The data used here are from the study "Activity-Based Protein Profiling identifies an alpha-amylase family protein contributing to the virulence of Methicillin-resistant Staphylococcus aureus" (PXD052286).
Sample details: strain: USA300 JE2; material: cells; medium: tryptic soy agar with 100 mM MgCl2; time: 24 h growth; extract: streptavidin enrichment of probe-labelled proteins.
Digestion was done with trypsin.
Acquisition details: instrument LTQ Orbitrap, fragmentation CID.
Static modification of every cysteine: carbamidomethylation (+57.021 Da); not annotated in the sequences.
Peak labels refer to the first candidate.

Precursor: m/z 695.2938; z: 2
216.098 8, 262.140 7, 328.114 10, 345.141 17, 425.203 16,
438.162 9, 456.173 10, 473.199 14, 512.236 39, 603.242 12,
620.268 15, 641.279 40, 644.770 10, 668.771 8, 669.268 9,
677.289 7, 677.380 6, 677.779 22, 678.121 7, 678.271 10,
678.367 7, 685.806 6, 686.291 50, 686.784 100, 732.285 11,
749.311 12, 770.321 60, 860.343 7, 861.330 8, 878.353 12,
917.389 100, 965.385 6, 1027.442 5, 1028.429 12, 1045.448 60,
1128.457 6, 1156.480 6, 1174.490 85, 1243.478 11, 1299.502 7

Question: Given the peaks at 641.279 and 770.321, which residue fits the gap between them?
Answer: The gap comes to 129.042. The residue that fits is glutamate (E), residue mass 129.043.

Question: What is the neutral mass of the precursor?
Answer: Neutral mass: 1388.573 Da; formula: (m/z − 1.00728) × 2.

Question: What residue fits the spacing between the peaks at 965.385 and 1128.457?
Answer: The residue mass of tyrosine (Y) is 163.063, which matches the gap of 163.072.

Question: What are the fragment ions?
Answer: y2 262.140 | y3 425.203 | y4 512.236 | y5 641.279 | y6 770.321 | y7 917.389 | y8 1045.448 | y9 1174.490 | y10++ 644.770 | b2 216.098 | b3 345.141 | b4 473.199 | b5 620.268 | b6 749.311 | b7 878.353 | b8 965.385 | b9 1128.457 | b10 1243.478 | y8-H2O 1027.442 | y8-NH3 1028.429 | y9-H2O 1156.480 | b3-NH3 328.114 | b4-NH3 456.173 | b5-NH3 603.242 | b6-NH3 732.285 | b7-H2O 860.343 | b7-NH3 861.330 | parent-H2O++ 686.291 | parent-NH3++ 686.784

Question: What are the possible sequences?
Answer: TNEQFEESYDK
How sure: very high
Next best: nothing close

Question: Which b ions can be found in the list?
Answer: b2, b3, b4, b5, b6, b7, b8, b9 and b10.

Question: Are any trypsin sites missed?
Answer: None.